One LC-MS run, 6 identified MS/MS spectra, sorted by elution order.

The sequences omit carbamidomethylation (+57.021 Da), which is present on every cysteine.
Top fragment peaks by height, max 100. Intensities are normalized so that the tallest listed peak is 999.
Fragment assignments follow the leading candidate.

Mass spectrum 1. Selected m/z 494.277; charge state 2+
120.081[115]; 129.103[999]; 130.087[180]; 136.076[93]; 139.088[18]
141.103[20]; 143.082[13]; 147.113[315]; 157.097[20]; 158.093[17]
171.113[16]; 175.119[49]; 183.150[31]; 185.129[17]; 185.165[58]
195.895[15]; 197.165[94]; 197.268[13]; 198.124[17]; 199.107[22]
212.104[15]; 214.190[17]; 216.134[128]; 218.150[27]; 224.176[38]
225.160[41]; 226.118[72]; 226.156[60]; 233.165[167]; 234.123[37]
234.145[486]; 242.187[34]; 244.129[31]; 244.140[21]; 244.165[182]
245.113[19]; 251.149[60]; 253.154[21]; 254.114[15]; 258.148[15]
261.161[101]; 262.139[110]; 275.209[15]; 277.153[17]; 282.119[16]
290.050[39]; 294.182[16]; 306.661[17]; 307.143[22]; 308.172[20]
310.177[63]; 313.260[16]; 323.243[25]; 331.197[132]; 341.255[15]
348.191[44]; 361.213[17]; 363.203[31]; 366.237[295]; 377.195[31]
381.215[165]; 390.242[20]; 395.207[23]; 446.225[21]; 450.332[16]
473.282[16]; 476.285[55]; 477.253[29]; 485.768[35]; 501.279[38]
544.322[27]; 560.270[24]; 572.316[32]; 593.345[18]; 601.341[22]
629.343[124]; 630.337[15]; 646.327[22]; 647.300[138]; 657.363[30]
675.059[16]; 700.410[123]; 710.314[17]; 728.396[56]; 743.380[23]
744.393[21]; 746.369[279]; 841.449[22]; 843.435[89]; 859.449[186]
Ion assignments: y1+ at 147.11; y2+ at 244.17; y3+ at 331.20; y4+ at 446.23; y5+ at 560.27; y6+ at 647.30; y7+ at 746.37; y8+ at 859.45; b2+ at 242.19; b3+ at 341.26; b6+ at 657.36; b7+ at 744.39; b8+ at 841.45; y1-H2O+ at 129.10; y1-NH3+ at 130.09; y2-H2O+ at 226.16; b2-H2O+ at 224.18; b2-NH3+ at 225.16; b3-H2O+ at 323.24; a2+ at 214.19; a3+ at 313.26; prec-NH3++ at 485.77
Candidate: KLVSNDSPK (confidence 99%)
Chemical formula: C42H74N12O15
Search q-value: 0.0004
Stretches of unproven order: none

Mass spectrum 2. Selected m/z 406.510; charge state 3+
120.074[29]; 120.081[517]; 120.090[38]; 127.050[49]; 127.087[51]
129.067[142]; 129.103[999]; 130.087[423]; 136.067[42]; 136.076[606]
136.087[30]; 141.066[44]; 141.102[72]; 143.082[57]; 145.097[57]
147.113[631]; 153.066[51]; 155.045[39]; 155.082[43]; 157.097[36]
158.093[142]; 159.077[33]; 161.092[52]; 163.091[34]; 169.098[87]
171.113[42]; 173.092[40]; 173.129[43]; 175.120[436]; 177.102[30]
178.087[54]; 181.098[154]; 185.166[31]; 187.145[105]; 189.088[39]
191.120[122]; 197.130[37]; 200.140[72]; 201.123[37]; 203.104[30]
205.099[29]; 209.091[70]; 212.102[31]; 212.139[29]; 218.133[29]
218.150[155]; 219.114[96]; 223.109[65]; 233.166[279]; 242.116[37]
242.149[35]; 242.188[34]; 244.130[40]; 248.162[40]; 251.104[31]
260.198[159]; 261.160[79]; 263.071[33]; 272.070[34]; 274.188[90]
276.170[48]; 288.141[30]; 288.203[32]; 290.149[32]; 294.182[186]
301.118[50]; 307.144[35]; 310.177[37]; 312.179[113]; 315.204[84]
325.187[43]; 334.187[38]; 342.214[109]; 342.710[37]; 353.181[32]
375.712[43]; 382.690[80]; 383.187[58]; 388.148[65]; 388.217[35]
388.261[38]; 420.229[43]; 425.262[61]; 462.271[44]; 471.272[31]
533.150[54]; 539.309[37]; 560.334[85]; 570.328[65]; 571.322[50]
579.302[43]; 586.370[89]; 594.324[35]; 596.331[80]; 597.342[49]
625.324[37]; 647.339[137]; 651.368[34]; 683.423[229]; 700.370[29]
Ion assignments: y1+ at 175.12; y2+ at 312.18; y3+ at 425.26; y4+ at 539.31; y5+ at 596.33; y6++ at 334.19; y1-NH3+ at 158.09; y5-NH3+ at 579.30; y7-H2O++ at 382.69; y7-NH3++ at 383.19; b2-NH3+ at 272.07; b4-H2O+ at 533.15
Candidate: QCM(+15.99)DAGNLHR (confidence 90%)
Chemical formula: C46H76N18O17S2
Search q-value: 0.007
Stretches of unproven order: Q1-D4

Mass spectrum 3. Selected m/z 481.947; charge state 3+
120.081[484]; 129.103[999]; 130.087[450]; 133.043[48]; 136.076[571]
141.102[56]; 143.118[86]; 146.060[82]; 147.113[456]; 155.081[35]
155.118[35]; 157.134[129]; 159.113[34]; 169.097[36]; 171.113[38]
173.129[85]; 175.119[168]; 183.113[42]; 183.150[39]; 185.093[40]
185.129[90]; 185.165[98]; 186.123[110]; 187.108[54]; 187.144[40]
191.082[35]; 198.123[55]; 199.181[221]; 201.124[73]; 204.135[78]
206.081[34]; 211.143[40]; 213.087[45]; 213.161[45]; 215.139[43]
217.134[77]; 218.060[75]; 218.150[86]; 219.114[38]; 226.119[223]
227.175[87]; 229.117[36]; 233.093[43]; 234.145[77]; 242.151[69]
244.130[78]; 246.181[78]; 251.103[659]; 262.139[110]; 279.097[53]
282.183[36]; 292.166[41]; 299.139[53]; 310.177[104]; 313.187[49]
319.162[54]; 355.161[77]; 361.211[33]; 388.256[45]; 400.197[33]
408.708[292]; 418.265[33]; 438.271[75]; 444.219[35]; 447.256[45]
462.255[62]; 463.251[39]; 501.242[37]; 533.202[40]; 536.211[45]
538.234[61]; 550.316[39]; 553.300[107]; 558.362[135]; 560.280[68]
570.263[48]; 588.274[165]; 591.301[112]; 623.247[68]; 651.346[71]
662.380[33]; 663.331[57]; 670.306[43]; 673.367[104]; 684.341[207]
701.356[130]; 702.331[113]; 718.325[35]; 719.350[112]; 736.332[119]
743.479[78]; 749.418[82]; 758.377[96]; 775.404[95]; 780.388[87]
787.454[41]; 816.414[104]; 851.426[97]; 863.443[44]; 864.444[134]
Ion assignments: y1+ at 147.11; y2+ at 246.18; y3++ at 159.11; y4+ at 388.26; y6+ at 558.36; y8+ at 743.48; b4+ at 444.22; b5+ at 501.24; b6+ at 588.27; b7+ at 701.36; b8+ at 758.38; y1-H2O+ at 129.10; y1-NH3+ at 130.09; b6-H2O+ at 570.26; b10-H2O++ at 463.25; a6+ at 560.28; a7+ at 673.37
Candidate: GRTEGSIGKGLAAVK (confidence 99%)
Chemical formula: C61H110N20O20
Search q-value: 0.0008
Stretches of unproven order: G1-E4, G10-L11

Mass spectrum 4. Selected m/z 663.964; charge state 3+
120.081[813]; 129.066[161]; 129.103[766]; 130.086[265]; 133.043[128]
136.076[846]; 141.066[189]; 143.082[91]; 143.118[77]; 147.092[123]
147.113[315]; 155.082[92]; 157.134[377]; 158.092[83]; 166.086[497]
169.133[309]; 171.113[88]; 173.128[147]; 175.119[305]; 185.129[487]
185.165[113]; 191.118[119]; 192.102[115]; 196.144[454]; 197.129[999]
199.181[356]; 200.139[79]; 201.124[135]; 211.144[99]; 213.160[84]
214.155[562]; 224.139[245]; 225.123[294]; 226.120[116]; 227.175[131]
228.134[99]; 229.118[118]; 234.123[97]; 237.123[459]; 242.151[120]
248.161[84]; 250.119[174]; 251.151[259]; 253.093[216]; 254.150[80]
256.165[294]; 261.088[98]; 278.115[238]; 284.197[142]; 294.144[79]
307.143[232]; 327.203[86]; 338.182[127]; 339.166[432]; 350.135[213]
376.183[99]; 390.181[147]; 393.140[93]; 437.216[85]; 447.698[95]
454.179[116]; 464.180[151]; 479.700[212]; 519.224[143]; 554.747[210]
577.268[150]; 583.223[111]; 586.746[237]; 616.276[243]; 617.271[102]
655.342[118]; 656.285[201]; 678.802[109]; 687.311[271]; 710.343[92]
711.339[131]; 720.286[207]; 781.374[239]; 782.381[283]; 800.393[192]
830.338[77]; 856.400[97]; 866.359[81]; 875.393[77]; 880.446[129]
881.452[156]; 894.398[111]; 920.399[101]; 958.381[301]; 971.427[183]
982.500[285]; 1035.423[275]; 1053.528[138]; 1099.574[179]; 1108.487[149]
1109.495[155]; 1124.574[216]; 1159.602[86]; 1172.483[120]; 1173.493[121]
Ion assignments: y1+ at 147.11; y2+ at 307.14; y3+ at 454.18; y4+ at 583.22; y5+ at 720.29; y7+ at 920.40; y8+ at 1035.42; y9+ at 1172.48; y9++ at 586.75; y11++ at 678.80; b2+ at 242.15; y1-H2O+ at 129.10; y1-NH3+ at 130.09; y3-CH4SO+ at 390.18; y4-CH4SO+ at 519.22; y5-CH4SO+ at 656.29; y7-CH4SO+ at 856.40; y8-CH4SO+ at 971.43; y9-CH4SO+ at 1108.49; y9-CH4SO++ at 554.75; y14-NH3++ at 866.36; b2-H2O+ at 224.14; b2-NH3+ at 225.12; b3-H2O+ at 338.18; b3-NH3+ at 339.17; b5-H2O+ at 616.28; b6-H2O+ at 687.31; b7-H2O+ at 800.39; b10-H2O++ at 577.27; a2+ at 214.16; int YDA at 350.14; int NYD at 393.14; int DAIH at 437.22; int NYDA at 464.18; imm. C(cam) at 133.04; imm. Y at 136.08; y9-CH4SO+ M+1 at 1109.50; y9+ M+1 at 1173.49
Candidate: QLNYDAIHDTVHEM(+15.99)CK (confidence 99%)
Chemical formula: C83H128N24O29S2
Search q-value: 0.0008
Stretches of unproven order: Q1-L2, N3-D5, A6-I7, T10-V11

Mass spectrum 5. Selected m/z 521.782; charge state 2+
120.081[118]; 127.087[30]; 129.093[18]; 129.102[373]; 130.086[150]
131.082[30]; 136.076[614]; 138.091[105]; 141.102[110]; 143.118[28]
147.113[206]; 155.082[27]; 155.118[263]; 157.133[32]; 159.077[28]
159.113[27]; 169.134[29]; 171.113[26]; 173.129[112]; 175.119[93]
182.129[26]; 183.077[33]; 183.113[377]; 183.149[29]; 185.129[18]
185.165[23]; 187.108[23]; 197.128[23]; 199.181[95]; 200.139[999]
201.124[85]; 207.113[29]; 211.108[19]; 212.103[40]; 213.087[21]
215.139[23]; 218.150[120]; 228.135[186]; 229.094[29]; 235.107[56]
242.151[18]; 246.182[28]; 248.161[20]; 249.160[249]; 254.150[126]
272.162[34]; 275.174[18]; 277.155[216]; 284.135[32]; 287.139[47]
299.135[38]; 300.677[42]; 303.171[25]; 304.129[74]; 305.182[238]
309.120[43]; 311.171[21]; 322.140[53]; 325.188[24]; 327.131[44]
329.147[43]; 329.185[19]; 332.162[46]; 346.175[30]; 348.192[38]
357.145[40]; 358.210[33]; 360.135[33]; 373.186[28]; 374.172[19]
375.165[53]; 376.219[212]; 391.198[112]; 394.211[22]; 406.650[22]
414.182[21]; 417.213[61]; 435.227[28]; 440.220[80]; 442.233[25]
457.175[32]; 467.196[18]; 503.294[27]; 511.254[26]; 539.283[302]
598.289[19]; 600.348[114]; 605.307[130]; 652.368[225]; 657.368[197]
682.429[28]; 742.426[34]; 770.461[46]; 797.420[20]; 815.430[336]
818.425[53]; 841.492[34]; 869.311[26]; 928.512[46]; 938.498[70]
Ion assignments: y1+ at 147.11; y2+ at 218.15; y3+ at 305.18; y4+ at 376.22; y5+ at 539.28; y6+ at 652.37; y7+ at 815.43; y8+ at 928.51; b2+ at 228.14; b3+ at 391.20; y1-H2O+ at 129.10; y1-NH3+ at 130.09; y2-NH3+ at 201.12; y4-H2O+ at 358.21; y7-H2O+ at 797.42; b2-NH3+ at 211.11; b3-H2O+ at 373.19; b3-NH3+ at 374.17; a2+ at 200.14; int AS-CO at 131.08; int AS at 159.08; int YA-CO at 207.11; int YA at 235.11; int LY-CO at 249.16; int LY at 277.16; int YAS-H2O at 304.13; int YAS at 322.14; int LYA at 348.19; int LYAS at 435.23; int YLY at 440.22; int YLYA at 511.25; imm. Y at 136.08
Candidate: NLYLYASAK (confidence 99%)
Chemical formula: C49H75N11O14
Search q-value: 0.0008
Stretches of unproven order: none
Probably mixed in: LSALGPGGLTR, 2+, precursor 521.31. Ions: y1+ at 175.12; b3+ at 272.16; y5+ at 503.29; y6+ at 600.35; y7+ at 657.37; y9+ at 841.49

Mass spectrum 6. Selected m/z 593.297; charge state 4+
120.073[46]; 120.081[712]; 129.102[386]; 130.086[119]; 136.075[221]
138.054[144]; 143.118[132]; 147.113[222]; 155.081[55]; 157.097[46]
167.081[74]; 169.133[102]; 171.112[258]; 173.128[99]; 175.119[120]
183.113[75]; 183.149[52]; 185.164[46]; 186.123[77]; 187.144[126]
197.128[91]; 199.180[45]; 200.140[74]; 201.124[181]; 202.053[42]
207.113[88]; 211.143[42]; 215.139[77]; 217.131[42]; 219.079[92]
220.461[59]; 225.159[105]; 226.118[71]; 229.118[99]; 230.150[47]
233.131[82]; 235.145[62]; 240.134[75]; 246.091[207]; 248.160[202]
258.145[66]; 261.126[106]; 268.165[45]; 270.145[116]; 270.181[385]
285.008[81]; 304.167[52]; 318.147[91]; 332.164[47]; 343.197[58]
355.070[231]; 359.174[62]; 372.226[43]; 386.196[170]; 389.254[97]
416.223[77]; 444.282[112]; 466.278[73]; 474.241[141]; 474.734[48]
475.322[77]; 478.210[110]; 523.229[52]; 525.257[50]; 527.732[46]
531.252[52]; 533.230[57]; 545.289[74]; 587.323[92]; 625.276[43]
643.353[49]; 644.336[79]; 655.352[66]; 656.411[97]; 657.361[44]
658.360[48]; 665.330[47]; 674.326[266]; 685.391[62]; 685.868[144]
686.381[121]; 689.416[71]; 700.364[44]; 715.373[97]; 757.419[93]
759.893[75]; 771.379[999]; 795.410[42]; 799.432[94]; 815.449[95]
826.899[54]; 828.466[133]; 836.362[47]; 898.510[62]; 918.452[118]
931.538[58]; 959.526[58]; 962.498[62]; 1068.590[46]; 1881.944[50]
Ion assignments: y1+ at 147.11; y2+ at 248.16; y4+ at 475.32; y6+ at 689.42; y8+ at 931.54; y8++ at 466.28; y9+ at 1068.59; y12++ at 657.36; y13++ at 685.87; b2+ at 171.11; b3+ at 318.15; b6+ at 665.33; y1-H2O+ at 129.10; y1-NH3+ at 130.09; y2-H2O+ at 230.15; y17-NH3++ at 918.45; a2+ at 143.12; int AM(+15.99)L at 332.16; int VDK at 343.20; imm. F at 120.08
Candidate: VAM(+15.99)LSFSTM(+15.99)GSASHELVDKVTK (confidence 99%)
Chemical formula: C101H168N26O35S2
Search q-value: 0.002
Stretches of unproven order: V1-A2, L4-F6, S7-M9, S11-S13, E15-L16, V17-D18, K19-V20

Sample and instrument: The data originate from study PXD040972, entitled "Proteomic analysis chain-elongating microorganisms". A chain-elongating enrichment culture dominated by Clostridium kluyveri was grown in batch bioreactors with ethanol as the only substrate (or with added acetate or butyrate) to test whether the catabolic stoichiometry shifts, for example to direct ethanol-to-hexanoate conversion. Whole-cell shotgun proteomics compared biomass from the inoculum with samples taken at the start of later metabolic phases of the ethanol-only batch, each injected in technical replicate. Recorded for this sample: organism: Clostridium kluyveri-dominated enrichment culture; material: cell pellet; medium: mineral medium. enzyme=trypsin. Which instrument and fragmentation? Q Exactive and HCD.